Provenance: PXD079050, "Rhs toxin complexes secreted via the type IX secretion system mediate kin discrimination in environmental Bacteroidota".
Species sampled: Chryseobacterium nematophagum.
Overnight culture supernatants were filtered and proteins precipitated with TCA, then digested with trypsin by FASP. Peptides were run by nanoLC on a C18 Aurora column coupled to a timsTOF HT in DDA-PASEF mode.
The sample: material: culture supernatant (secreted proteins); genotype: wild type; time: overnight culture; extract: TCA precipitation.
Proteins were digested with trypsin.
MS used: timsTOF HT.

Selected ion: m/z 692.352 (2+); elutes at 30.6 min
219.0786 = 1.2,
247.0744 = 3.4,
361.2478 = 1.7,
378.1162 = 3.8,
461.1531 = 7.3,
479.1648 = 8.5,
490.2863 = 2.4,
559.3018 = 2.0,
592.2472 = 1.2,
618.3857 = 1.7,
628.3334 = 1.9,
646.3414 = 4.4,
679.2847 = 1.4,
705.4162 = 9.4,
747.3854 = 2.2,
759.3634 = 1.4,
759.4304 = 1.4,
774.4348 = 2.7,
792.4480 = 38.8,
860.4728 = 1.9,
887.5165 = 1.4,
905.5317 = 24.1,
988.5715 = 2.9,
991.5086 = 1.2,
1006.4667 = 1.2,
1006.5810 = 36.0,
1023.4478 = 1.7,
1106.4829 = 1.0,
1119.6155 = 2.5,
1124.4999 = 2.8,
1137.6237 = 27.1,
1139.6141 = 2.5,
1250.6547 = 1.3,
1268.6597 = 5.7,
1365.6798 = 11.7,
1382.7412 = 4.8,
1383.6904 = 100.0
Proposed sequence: DMMTISSKETLK, 0.99
Modifications: none; Elemental formula: C57H102N14O21S2; Monoisotopic mass: 1382.6785 Da; Bond coverage: 10 of 11; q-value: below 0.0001; Observed mass: 1382.689 Da
Assigned peaks: 1383.6904: parent; 792.4480: y7; 1006.5810: y9; 1137.6237: y10; 905.5317: y8; 705.4162: y6; 479.1648: b4; 461.1531: b4-H2O; 1268.6597: y11; 378.1162: b3; 247.0744: b2; 988.5715: y9-H2O; 1124.4999: b10; 774.4348: y7-H2O; 1119.6155: y10-H2O; 490.2863: y4; 361.2478: y3; 618.3857: y5; 1023.4478: b9; 887.5165: y8-H2O; 679.2847: b6; 1250.6547: y11-H2O; 592.2472: b5; 219.0786: a2; 1106.4829: b10-H2O